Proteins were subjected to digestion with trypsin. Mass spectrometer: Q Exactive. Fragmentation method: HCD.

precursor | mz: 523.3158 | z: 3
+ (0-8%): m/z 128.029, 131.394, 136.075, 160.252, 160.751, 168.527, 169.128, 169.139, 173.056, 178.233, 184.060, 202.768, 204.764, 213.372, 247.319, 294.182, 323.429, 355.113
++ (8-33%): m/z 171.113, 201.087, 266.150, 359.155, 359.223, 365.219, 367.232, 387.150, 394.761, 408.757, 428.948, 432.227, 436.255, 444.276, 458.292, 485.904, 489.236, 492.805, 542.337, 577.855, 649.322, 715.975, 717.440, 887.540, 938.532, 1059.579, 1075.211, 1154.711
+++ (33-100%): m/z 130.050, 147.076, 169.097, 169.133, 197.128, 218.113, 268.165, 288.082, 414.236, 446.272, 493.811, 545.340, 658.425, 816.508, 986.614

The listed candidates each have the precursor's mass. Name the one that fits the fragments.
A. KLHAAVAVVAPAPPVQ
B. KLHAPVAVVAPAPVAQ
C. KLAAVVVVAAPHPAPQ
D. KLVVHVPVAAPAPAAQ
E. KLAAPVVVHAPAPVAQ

B.

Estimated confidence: 0.99
Peak identities: y1 +Q at 147.076, y2 +A at 218.113, y4 +PV at 414.236, b7 at 717.440, b7 2+ at 359.223, b8 +V at 816.508, b8 2+ at 408.757, b9 2+ +V at 458.292, b10 +A at 986.614, b10 2+ at 493.811, b11 2+ +P at 542.337, b12 +A at 1154.711, b12 2+ at 577.855, y1-NH3 at 130.050, y2-NH3 at 201.087, int AP at 169.097, int PV-CO at 169.133, int VA at 171.113, int PV at 197.128, int PAP at 266.150, int APV at 268.165, int PAPV at 365.219, int PVAV at 367.232, int PAPVA at 436.255